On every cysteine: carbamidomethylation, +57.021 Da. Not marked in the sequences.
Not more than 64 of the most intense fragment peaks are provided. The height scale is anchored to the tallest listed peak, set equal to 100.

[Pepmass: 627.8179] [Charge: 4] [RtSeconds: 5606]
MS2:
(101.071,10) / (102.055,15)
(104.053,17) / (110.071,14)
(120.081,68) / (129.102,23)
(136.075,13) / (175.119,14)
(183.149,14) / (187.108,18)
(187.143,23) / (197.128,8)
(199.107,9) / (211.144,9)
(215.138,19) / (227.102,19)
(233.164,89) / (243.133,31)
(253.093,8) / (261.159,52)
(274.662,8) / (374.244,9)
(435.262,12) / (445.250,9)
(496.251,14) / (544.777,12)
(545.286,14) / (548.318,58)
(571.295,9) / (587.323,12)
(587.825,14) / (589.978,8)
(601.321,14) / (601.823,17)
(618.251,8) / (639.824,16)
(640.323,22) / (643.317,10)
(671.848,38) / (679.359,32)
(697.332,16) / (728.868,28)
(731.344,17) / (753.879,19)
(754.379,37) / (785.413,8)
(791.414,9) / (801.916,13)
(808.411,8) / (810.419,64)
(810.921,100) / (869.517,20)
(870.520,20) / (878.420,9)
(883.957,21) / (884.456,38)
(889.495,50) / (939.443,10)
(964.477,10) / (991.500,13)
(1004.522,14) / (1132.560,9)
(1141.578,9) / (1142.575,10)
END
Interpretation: LEIPEPEMINPLADYWKQHGK (90%)
Modified residues: none | Formula: C115H174N28O33S | Theoretical neutral mass: 2507.2519 Da | Error: -3.7 ppm | Explained intensity: 22% | Cleavages seen: 7 of 20 | Order not fixed by the main ion series: L1-E2, I3-P6, P11-L12, A13-K21
Peak annotations:
  1132.560 y9
  671.848 y11(2+)
  728.868 y12(2+)
  785.413 y13(2+)
  243.133 b2
  679.359 b6
  808.411 b7
  939.443 b8
  129.102 y1-H2O
  187.108 y2-NH3
  435.262 b4-H2O
  215.138 a2
  101.071 Q immonium
  102.055 E immonium
  104.053 M immonium
  110.071 H immonium
  136.075 Y immonium
Likely also present: LFLLDHHDPIMPYLR [z=3] - y1 175.119, b2 261.159, b3 374.244, y4 548.318, y7 889.495, b8 991.500, y8 1004.522, y9 1141.578

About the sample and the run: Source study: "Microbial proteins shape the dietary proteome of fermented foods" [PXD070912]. Sample conditions: material: tempeh; extract: SDS lysate, S-Trap tryptic peptides. Protease used: trypsin. Acquisition: HCD on Orbitrap Exploris 480.